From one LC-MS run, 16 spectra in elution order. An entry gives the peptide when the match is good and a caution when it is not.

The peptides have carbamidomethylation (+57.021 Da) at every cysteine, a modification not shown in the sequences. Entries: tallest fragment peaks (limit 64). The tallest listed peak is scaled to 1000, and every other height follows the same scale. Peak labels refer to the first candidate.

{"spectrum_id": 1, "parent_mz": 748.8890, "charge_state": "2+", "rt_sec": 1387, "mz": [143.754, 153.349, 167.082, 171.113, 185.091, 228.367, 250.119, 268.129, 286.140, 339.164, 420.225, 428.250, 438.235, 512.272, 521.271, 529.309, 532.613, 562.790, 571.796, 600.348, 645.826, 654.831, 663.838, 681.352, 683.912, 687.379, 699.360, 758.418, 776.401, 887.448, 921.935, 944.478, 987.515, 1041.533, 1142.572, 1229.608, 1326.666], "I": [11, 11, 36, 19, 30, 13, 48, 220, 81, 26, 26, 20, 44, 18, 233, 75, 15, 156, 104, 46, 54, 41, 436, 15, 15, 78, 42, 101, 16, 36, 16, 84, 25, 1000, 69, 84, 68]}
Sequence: none found

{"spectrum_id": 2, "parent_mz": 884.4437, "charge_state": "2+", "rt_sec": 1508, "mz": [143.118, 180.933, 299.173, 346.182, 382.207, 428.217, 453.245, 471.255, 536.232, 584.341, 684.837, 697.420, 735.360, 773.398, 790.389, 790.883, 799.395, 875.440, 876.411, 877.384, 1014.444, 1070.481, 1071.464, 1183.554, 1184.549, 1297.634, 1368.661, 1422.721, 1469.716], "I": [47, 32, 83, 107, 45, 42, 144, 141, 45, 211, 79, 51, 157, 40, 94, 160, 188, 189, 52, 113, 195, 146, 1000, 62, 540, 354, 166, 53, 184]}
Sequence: unidentified
Some peaks fit a peptide that may have been co-isolated: AVQTALIGHCELQGNR, charge 2, m/z 883.95; its peaks: 299.173 b3 | 346.182 y3 | 471.255 b5 | 584.341 b6 | 697.420 b7 | 1070.481 y9

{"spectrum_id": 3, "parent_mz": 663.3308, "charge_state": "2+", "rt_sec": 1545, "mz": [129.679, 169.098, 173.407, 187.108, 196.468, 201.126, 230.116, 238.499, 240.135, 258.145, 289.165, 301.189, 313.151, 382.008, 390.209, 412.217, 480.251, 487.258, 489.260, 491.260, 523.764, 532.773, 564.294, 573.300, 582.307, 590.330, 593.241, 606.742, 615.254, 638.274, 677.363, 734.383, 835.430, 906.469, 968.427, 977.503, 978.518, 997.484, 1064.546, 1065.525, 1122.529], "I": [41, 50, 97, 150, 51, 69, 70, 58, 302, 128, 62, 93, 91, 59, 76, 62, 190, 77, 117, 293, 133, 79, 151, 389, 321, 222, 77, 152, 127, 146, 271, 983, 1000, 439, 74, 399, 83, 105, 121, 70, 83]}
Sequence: no confident match

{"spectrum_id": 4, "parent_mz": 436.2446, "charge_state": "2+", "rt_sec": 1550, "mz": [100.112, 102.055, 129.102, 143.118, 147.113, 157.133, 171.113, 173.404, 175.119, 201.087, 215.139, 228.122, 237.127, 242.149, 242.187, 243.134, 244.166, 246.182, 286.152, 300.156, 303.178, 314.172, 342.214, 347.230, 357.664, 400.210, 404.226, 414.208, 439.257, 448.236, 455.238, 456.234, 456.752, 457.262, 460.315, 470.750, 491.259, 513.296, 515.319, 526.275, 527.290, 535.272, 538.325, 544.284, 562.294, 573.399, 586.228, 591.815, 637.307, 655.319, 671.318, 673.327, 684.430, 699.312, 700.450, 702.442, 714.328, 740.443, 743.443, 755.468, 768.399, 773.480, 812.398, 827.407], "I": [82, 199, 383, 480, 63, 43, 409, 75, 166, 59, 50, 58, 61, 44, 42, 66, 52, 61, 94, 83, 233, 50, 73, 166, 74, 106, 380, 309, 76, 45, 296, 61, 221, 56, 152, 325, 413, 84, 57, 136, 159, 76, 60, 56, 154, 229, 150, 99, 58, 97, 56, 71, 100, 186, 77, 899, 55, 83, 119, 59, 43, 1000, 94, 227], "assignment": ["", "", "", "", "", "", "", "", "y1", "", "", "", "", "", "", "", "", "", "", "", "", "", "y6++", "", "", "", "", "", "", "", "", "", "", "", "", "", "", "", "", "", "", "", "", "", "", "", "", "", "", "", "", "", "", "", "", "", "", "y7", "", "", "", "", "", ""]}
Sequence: MGPLQGIR (confidence 55%); other (confidence 45%)
Likely interfering peptide: VAEILTVK, charge 2, m/z 436.78; its peaks: 147.113 y1 | 171.113 b2 | 246.182 y2 | 300.156 b3 | 347.230 y3 | 460.315 y4 | 573.399 y5 | 702.442 y6 | 773.480 y7

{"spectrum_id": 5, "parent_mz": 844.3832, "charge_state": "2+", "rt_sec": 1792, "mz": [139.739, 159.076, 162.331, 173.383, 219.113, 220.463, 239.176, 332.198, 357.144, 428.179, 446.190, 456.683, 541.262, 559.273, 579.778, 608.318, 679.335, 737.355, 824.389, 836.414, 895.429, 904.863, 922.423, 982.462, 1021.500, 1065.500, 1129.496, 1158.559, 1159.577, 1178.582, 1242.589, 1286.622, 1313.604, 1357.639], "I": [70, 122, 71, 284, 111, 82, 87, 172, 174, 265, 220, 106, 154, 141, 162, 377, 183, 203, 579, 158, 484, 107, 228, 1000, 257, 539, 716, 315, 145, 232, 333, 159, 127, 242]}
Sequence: no confident match

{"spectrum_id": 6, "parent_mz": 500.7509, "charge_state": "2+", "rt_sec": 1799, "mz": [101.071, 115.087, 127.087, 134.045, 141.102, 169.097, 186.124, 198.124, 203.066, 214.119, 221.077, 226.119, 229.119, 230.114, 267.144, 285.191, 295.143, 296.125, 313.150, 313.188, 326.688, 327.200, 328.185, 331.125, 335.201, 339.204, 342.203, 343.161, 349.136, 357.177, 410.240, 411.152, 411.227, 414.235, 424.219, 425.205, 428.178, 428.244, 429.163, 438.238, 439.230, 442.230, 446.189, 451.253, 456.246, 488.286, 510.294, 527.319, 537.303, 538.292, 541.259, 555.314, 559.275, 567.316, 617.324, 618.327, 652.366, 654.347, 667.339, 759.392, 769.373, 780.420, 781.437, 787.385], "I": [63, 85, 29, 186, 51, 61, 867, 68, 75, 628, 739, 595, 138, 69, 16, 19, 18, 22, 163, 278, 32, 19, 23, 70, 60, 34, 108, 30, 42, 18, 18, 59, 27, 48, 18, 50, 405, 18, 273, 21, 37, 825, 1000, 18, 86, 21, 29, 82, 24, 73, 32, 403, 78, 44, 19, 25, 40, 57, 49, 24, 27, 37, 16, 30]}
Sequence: unidentified

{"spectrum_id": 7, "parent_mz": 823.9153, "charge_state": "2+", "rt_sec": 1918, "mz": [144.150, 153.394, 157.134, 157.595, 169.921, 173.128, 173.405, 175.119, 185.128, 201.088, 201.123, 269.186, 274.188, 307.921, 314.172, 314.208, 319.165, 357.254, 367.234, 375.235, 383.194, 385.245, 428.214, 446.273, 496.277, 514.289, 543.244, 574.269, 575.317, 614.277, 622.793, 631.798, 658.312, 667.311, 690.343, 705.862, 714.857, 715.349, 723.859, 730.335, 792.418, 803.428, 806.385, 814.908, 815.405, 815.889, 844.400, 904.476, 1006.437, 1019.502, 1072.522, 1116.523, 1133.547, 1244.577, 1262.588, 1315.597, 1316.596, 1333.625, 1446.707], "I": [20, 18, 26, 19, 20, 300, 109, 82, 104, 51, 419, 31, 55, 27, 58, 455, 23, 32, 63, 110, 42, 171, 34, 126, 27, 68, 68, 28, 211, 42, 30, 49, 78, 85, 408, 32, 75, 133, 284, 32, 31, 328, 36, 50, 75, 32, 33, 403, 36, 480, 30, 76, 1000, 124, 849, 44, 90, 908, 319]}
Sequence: none found

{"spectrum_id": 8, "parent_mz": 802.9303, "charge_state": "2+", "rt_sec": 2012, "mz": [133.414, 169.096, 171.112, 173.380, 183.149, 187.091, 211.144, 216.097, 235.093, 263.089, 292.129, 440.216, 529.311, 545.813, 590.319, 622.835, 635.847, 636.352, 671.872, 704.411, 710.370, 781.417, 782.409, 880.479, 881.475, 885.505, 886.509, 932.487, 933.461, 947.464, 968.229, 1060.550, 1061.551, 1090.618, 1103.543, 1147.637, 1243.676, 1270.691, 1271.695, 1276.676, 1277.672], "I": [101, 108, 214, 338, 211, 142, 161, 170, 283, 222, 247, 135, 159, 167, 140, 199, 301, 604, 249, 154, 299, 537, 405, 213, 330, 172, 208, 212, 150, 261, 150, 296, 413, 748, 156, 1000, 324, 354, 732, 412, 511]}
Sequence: none found

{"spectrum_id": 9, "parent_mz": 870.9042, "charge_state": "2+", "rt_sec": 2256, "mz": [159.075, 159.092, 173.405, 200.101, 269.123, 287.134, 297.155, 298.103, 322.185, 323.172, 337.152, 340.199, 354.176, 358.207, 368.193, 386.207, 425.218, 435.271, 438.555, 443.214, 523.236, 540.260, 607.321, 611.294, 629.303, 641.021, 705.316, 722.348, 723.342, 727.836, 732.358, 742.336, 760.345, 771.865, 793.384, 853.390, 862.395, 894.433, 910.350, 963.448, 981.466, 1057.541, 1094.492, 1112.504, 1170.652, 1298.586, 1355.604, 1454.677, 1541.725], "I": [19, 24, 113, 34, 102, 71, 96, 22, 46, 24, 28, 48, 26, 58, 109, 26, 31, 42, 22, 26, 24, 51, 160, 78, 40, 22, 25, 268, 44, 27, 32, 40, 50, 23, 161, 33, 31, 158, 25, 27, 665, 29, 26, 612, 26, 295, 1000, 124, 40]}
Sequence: not identified

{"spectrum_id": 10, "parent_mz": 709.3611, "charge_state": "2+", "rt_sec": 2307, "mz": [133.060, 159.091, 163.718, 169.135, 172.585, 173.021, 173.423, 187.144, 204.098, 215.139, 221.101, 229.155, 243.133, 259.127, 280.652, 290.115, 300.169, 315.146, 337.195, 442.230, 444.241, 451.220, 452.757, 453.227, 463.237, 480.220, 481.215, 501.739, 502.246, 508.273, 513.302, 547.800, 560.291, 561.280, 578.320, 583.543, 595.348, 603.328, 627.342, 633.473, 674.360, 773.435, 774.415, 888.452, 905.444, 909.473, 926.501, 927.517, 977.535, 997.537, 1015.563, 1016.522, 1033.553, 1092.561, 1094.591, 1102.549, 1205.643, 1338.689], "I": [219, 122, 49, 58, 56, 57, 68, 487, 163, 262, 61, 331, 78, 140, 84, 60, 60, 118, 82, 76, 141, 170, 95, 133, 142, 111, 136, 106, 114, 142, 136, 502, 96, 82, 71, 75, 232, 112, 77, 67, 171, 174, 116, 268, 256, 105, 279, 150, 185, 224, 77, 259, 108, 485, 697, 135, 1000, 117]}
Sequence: unassigned

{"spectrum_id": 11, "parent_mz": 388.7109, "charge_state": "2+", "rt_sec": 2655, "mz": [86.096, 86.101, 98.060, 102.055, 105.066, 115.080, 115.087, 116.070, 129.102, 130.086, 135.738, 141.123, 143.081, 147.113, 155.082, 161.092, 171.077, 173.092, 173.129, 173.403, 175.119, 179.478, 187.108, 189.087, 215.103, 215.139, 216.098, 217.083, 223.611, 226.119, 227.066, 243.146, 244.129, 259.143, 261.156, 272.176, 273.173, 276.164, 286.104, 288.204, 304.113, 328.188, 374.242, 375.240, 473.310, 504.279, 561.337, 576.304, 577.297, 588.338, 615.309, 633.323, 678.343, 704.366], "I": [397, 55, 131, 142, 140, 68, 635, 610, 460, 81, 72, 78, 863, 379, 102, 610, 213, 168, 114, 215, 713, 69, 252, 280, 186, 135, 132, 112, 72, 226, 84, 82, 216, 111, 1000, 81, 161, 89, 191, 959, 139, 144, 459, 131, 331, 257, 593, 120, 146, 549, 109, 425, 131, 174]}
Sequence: not identified

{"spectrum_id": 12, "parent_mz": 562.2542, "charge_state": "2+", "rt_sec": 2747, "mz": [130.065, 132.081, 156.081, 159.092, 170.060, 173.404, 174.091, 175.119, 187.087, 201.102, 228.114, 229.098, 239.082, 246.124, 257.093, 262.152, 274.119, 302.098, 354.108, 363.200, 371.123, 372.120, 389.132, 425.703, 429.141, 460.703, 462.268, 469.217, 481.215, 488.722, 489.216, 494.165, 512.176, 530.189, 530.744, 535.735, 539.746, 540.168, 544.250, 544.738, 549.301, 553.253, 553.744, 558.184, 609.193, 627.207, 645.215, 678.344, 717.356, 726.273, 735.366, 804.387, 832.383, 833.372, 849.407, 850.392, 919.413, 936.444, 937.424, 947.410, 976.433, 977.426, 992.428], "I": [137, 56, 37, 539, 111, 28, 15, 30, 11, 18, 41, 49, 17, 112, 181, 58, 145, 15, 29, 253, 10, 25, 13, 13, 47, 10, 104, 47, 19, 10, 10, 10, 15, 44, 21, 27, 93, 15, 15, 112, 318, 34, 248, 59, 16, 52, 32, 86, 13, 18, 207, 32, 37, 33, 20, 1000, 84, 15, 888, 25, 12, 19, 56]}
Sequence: no reliable match

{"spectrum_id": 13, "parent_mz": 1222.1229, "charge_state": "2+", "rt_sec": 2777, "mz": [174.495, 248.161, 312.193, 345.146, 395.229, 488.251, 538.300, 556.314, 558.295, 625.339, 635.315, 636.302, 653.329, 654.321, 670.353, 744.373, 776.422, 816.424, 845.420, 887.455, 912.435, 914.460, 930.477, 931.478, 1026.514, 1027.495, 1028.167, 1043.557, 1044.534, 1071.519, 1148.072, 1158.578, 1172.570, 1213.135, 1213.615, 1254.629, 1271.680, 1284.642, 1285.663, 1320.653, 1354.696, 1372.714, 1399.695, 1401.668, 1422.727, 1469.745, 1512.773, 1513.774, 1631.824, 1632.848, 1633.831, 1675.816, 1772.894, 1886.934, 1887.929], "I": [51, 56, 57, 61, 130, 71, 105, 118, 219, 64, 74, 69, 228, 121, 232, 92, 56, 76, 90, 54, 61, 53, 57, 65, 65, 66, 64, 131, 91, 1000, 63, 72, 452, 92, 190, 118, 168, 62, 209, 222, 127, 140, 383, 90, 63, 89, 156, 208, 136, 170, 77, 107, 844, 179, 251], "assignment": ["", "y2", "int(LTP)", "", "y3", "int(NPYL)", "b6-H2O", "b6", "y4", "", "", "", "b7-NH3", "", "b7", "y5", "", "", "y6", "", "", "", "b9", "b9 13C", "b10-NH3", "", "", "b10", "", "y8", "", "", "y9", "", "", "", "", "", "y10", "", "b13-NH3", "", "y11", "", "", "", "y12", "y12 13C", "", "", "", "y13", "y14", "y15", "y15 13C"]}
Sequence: LGGVTQNPYLNLTPETWYFTK with an M+1 precursor (confidence 90%)

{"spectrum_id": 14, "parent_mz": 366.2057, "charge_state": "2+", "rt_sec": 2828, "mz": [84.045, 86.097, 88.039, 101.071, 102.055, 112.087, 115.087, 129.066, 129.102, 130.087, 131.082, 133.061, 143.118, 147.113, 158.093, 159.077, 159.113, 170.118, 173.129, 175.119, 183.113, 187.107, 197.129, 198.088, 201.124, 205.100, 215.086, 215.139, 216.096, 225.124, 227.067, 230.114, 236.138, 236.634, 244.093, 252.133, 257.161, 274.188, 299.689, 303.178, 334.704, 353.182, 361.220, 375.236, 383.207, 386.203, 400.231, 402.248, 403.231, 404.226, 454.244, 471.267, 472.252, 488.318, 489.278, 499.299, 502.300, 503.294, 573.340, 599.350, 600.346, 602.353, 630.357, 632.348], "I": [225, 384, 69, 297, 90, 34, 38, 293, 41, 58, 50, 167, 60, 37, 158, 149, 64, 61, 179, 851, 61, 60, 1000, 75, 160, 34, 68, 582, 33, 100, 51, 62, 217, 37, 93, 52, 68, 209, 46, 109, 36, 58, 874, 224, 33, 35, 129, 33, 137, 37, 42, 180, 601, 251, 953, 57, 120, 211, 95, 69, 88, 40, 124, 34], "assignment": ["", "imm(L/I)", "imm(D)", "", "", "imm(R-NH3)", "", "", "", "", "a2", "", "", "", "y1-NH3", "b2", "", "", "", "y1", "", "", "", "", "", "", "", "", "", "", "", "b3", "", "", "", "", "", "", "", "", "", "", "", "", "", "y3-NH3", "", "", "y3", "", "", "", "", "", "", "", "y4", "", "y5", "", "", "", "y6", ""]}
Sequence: TGAVIDR (confidence 75%); other (confidence 25%)

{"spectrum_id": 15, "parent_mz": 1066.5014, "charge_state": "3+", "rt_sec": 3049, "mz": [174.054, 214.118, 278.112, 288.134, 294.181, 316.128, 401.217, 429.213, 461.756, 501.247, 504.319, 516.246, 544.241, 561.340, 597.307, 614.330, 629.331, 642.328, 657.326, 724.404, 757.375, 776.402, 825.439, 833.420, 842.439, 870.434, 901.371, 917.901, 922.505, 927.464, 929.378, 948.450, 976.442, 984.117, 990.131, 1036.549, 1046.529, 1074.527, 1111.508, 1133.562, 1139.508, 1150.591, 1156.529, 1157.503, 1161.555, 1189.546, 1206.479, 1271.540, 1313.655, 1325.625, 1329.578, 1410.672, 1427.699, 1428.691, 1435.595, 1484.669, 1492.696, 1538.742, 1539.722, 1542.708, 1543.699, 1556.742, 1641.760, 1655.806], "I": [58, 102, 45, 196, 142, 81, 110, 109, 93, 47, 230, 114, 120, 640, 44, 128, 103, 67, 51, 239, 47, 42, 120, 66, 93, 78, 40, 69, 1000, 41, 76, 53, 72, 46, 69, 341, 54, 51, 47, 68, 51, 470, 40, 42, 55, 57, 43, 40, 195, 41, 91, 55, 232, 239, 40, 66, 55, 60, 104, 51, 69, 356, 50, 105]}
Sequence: unknown

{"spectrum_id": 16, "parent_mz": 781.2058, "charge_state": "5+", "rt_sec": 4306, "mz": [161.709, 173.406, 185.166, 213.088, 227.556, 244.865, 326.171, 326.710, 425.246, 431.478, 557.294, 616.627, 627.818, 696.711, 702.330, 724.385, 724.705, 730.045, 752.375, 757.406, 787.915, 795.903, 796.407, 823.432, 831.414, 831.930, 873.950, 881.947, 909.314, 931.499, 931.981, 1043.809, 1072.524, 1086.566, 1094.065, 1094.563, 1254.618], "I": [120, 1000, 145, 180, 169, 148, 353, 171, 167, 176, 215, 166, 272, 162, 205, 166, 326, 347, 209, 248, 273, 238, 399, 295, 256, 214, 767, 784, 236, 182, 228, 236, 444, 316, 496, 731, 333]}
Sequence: unassigned

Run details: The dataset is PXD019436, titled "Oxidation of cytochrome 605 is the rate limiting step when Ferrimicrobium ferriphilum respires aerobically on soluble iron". Material from Ferrimicrobium acidiphilum DSM 19497 was analysed. Sample details: strain: DSM 19497; material: cells. Enzymatic digestion was performed using trypsin. Instrument: Orbitrap Fusion, HCD.